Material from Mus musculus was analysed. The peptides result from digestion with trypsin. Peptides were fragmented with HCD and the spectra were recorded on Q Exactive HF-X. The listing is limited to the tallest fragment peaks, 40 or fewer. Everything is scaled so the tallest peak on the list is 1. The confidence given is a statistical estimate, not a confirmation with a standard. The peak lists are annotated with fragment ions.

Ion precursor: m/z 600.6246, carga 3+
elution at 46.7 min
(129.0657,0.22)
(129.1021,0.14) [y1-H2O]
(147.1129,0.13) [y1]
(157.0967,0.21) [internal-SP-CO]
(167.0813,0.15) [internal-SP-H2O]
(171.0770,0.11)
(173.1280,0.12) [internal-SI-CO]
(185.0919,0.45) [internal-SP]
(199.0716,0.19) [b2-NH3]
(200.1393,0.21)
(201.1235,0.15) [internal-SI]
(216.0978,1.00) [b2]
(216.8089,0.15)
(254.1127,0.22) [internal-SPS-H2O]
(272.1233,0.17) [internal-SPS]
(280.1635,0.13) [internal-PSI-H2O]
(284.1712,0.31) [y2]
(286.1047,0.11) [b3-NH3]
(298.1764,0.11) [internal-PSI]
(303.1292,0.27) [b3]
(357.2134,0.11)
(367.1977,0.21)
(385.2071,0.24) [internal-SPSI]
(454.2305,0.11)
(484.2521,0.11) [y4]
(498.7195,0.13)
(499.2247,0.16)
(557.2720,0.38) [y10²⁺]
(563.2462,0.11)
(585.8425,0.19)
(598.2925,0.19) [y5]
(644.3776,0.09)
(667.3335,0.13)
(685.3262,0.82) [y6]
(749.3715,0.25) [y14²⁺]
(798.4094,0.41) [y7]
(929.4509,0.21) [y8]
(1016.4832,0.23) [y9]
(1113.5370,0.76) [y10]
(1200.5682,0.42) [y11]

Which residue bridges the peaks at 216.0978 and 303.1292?
They sit 87.0314 apart, and that matches serine (S) (residue mass 87.0320).

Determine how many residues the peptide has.
Length: 17 residues.

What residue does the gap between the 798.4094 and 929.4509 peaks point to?
The two peaks differ by 131.0415; this matches methionine (M), residue mass 131.0405.

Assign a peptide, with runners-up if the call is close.
TNSPSISPSMLSNAEHK
Confidence in the match: very high